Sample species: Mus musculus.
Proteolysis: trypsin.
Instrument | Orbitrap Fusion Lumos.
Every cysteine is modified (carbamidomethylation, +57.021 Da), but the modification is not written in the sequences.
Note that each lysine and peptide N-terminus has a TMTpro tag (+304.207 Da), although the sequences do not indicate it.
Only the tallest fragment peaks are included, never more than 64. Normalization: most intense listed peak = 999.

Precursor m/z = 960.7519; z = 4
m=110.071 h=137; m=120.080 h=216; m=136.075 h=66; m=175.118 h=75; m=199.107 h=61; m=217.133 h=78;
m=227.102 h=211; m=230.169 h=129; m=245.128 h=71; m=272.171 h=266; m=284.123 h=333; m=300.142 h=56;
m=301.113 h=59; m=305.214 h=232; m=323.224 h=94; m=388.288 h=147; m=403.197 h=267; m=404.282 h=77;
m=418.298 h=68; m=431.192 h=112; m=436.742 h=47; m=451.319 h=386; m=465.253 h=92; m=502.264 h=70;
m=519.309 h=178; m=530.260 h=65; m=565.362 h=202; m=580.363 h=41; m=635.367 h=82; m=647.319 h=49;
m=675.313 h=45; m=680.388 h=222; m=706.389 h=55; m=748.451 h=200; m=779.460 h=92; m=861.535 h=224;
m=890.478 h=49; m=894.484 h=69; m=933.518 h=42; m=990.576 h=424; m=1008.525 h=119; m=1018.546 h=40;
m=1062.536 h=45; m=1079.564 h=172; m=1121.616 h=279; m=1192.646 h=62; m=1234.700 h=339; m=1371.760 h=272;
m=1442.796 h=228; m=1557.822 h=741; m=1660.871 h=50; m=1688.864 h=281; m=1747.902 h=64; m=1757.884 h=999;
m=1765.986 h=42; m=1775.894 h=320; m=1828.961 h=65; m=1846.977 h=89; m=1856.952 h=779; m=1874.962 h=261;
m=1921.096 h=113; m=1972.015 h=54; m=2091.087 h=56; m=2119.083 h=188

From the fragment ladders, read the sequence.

A neutral mass of 3838.978 Da follows from the precursor at m/z 960.7519 with charge 4+.

Here is the y series, read from the C-terminus and starting from water plus a proton (19.018):
y1 451.319: +432.301 = K(+304.21)
y2 565.362: +114.043 = N
y3 680.388: +115.026 = D
y4 779.460: +99.072 = V
y5 894.484: +115.024 = D
y6 1008.525: +114.041 = N
y7 1079.564: +71.039 = A
y8 1192.646: +113.082 = L/I
From the last y ion to the intact peptide (MH+): 2647.34 = an open gap

b ladder as read from the N-terminus, with a proton (1.007) as the base:
b ion 635.367: +634.360 = an open gap
b ion 748.451: +113.084 = L/I
b ion 861.535: +113.084 = L/I
b ion 990.576: +129.041 = E
b ion 1121.616: +131.040 = M
b ion 1234.700: +113.084 = L/I
b ion 1371.760: +137.060 = H
b ion 1442.796: +71.036 = A
b ion 1557.822: +115.026 = D
b ion 1688.864: +131.042 = M
b ion 1775.894: +87.030 = S
b ion 1874.962: +99.068 = V
b ion 1972.015: +97.053 = P
b ion 2119.083: +147.068 = F

From b 2119.083, y 1192.646 and the neutral mass: 529.26 = an open gap

Partial sequence: [634.360]LLEMLHADMSVPF[529.26]LANDVDNK. Read L as L or I.

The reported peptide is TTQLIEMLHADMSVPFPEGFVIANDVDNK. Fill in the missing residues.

[TMTpro]-TTQ accounts for the 634.360 gap (calc. 634.361).
PEGFV accounts for the 529.26 gap (calc. 529.254).
Its calculated mass is 3838.977 Da, and the precursor gives 3838.978.

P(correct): 99%
Peak identities:
m/z 110.071: imm H
m/z 120.080: imm F
m/z 199.107: internal-PE-CO
m/z 217.133: internal-PF-CO
m/z 227.102: internal-PE
m/z 245.128: internal-PF
m/z 284.123: internal-PEG
m/z 301.113: internal-AND
m/z 305.214: tag ion
m/z 431.192: internal-FPEG
m/z 451.319: y1
m/z 530.260: internal-PEGFV
m/z 565.362: y2
m/z 635.367: b3
m/z 675.313: internal-PFPEGF
m/z 680.388: y3
m/z 748.451: b4
m/z 779.460: y4
m/z 861.535: b5
m/z 894.484: y5
m/z 990.576: b6
m/z 1008.525: y6
m/z 1062.536: y7-NH3
m/z 1079.564: y7
m/z 1121.616: b7
m/z 1192.646: y8
m/z 1234.700: b8
m/z 1371.760: b9
m/z 1442.796: b10
m/z 1557.822: b11
m/z 1660.871: a12
m/z 1688.864: b12
m/z 1747.902: a13
m/z 1757.884: b13-H2O
m/z 1775.894: b13
m/z 1846.977: a14
m/z 1856.952: b14-H2O
m/z 1874.962: b14
m/z 1972.015: b15
m/z 2091.087: a16
m/z 2119.083: b16